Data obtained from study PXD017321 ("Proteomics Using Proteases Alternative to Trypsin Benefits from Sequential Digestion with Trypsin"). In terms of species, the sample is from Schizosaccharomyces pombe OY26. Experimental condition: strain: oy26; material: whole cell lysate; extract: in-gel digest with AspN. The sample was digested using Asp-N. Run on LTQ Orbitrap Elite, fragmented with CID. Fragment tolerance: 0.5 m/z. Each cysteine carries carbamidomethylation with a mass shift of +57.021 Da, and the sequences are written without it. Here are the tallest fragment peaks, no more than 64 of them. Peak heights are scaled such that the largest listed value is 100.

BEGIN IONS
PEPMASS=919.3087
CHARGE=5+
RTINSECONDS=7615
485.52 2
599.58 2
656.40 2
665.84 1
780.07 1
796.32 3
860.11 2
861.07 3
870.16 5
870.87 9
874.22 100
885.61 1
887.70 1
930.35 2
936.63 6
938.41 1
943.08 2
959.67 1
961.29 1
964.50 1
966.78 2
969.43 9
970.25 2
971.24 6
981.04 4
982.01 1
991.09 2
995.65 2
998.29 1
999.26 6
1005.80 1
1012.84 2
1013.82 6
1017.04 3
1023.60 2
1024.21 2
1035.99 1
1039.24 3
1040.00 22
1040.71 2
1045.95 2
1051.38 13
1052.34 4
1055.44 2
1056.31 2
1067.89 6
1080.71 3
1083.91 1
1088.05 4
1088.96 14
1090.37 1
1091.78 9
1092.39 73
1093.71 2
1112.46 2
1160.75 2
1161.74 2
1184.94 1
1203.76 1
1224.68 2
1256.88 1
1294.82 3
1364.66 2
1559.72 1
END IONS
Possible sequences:
* DIPLYANAEKTILNMVVEIPRWTQAKLEITKEATLNPIKQ (good, 90%)
Modified residues: none | Elemental formula: C208H343N53O61S | Precursor mass error: -0.4 ppm | Bond coverage: 2 of 39 | Protein's organism: Schizosaccharomyces pombe | Neutral mass: 4591.507 Da
Assignments: 1051.38 is y27+++, 1088.96 is y28+++, 995.65 is y9-H2O, 969.43 is b9-H2O or y25+++